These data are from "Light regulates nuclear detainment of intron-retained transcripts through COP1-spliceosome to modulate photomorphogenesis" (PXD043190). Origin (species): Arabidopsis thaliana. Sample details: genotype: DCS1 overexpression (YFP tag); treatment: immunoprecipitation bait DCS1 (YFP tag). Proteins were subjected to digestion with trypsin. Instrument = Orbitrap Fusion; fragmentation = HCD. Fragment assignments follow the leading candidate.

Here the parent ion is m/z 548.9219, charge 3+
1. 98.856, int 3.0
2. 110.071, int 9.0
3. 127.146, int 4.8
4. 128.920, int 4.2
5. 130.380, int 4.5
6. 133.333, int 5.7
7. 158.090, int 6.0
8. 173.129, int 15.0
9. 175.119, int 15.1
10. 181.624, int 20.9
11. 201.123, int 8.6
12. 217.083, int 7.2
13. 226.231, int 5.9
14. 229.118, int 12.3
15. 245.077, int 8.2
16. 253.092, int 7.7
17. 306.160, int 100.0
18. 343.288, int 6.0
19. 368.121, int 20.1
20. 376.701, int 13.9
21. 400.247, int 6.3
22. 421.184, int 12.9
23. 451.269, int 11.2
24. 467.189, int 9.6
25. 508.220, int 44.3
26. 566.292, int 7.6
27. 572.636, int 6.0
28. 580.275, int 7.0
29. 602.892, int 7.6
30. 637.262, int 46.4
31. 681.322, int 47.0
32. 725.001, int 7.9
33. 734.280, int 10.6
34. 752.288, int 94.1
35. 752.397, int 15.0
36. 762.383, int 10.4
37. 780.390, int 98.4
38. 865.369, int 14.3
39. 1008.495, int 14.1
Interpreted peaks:
* 175.119 = y1
* 306.160 = y2
* 421.184 = y3
* 508.220 = y4
* 637.262 = y5
* 752.288 = y6
* 865.369 = y7
* 201.123 = b2
* 451.269 = b4
* 566.292 = b5
* 681.322 = b6
* 780.390 = b7
* 1008.495 = b9
* 158.090 = y1-NH3
* 734.280 = y6-H2O
* 762.383 = b7-H2O
* 173.129 = a2
* 752.397 = a7
* 217.083 = internal ES
* 229.118 = internal LD
* 245.077 = internal DE
* 253.092 = internal HD
* 368.121 = internal HDD
* 467.189 = internal HDDV
* 110.071 = Imm-H
Best hit: SLIHDDVLDESDMR
Posterior probability: 99%
Alternatives: none found
PTMs: none
Theoretical neutral mass: 1643.7461 Da
Precursor mass error: -1.4 ppm
Share of listed intensity explained: 86%
Observed mass: 1643.744 Da
Residues whose order the peaks leave open: S1-L2, I3-H4